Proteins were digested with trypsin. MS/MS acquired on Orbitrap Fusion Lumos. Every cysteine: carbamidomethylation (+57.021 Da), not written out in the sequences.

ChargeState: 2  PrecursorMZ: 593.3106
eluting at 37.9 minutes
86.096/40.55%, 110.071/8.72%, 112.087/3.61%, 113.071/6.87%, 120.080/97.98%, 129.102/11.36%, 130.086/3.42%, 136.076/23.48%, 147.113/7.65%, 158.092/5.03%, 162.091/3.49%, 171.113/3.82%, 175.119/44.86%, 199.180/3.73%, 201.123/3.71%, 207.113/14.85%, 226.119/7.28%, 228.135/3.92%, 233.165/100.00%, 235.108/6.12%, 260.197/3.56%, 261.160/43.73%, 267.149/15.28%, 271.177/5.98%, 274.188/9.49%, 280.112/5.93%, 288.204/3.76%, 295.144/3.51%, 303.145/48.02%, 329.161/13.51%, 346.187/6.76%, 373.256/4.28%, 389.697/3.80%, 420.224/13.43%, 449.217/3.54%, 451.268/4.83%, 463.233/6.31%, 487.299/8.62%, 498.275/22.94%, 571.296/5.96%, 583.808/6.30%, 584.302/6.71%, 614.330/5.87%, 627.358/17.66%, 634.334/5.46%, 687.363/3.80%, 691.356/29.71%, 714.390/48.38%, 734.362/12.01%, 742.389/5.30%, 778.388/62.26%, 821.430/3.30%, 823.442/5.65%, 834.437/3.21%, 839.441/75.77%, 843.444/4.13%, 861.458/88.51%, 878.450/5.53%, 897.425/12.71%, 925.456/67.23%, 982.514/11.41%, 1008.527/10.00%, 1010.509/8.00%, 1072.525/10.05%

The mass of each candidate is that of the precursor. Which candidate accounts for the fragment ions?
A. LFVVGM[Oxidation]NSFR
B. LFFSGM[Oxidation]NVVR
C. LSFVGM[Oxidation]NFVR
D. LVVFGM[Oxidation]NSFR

LFFSGM[Oxidation]NVVR, option B. The matched b and y ions number 5 for A, 12 for B, 4 for C and 2 for D.

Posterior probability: 0.90
Fragment matches: Imm-L/I (86.096) | Imm-R-NH3 (112.087) | Imm-F (120.080) | y1-NH3 (158.092) | y1 (175.119) | FS-CO internal (207.113) | a2 (233.165) | FS internal (235.108) | b2 (261.160) | FF-CO internal (267.149) | y2 (274.188) | FF internal (295.144) | y3 (373.256) | y7^2 (389.697) | y8^2 (463.233) | y4 (487.299) | precursor-H2O^2 (584.302) | y6-CH4SO (627.358) | y5 (634.334) | y6 (691.356) | y7-CH4SO (714.390) | y7 (778.388) | y8-CH4SO (861.458) | y8 (925.456) | y9-CH4SO (1008.527) | y9 (1072.525)